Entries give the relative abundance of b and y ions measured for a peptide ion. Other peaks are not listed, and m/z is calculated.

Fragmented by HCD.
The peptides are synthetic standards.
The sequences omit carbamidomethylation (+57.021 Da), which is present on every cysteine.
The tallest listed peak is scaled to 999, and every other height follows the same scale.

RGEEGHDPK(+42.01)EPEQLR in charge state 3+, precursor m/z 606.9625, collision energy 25
(175.119, 20)(y1) (321.682, 30)(y5(2+)) (333.651, 100)(b6(2+)) (391.165, 649)(b7(2+)) (416.262, 30)(y3) (472.215, 60)(b4) (519.783, 999)(y8(2+)) (524.744, 320)(b9(2+))
(529.237, 20)(b5) (577.296, 260)(y9(2+)) (589.265, 589)(b10(2+)) (642.357, 500)(y5) (666.295, 190)(b6) (674.336, 50)(y11(2+)) (702.313, 30)(b12(2+)) (738.857, 20)(y12(2+))
(766.342, 30)(b13(2+)) (771.400, 230)(y6) (781.322, 589)(b7) (822.884, 30)(b14(2+)) (831.890, 30)(y14(2+)) (941.505, 60)(y7) (1038.558, 350)(y8) (1153.585, 50)(y9)
(1177.523, 30)(b10)

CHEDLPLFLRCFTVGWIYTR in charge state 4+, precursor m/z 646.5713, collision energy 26
(175.119, 64)(y1) (276.167, 113)(y2) (276.661, 145)(y4(2+)) (298.097, 64)(b2) (369.700, 129)(y5(2+)) (376.655, 177)(b6(2+)) (398.211, 81)(y6(2+)) (433.197, 32)(b7(2+))
(439.230, 999)(y3) (506.731, 64)(b8(2+)) (542.166, 64)(b4) (552.314, 806)(y4) (563.934, 129)(b13(3+)) (641.324, 97)(b10(2+)) (643.678, 16)(y15(3+)) (655.250, 322)(b5)
(721.339, 129)(b11(2+)) (738.393, 274)(y5) (786.411, 64)(y12(2+)) (794.874, 193)(b12(2+)) (795.415, 870)(y6) (845.397, 516)(b13(2+)) (859.945, 193)(y13(2+)) (865.387, 113)(b7)
(894.483, 129)(y7) (894.932, 338)(b14(2+)) (916.487, 48)(y14(2+)) (923.442, 709)(b15(2+)) (1016.482, 210)(b16(2+))

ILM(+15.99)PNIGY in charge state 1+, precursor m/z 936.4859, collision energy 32
(182.081, 20)(y1) (227.175, 210)(b2) (239.103, 50)(y2) (352.187, 110)(y3) (374.211, 519)(b3) (466.230, 50)(y4) (563.282, 999)(y5) (585.307, 150)(b5)
(698.391, 140)(b6) (710.318, 70)(y6) (755.412, 20)(b7)

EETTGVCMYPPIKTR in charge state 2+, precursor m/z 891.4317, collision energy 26
(175.119, 40)(y1) (259.092, 80)(b2) (276.167, 100)(y2) (360.140, 40)(b3) (404.262, 130)(y3) (518.209, 40)(b5) (583.296, 80)(y9(2+)) (614.398, 80)(y5)
(617.278, 90)(b6) (661.341, 140)(y11(2+)) (711.451, 999)(y6) (711.865, 190)(y12(2+)) (762.389, 290)(y13(2+)) (777.308, 70)(b7) (826.910, 30)(y14(2+)) (874.515, 270)(y7)
(908.349, 40)(b8) (1005.555, 180)(y8) (1071.412, 100)(b9) (1165.586, 609)(y9) (1264.654, 40)(y10) (1321.676, 130)(y11)

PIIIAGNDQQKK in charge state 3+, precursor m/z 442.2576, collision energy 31
(147.113, 430)(y1) (211.144, 999)(b2) (266.166, 40)(y4(2+)) (275.208, 230)(y2) (323.680, 60)(y5(2+)) (324.228, 470)(b3) (380.701, 70)(y6(2+)) (403.266, 80)(y3)
(409.212, 260)(y7(2+)) (437.312, 210)(b4) (444.730, 779)(y8(2+)) (501.272, 699)(y9(2+)) (508.349, 60)(b5) (531.325, 150)(y4) (557.814, 609)(y10(2+)) (565.371, 40)(b6)
(614.356, 150)(y11(2+)) (646.352, 160)(y5) (760.395, 100)(y6) (794.441, 20)(b8) (817.416, 400)(y7) (888.453, 919)(y8) (1001.537, 230)(y9)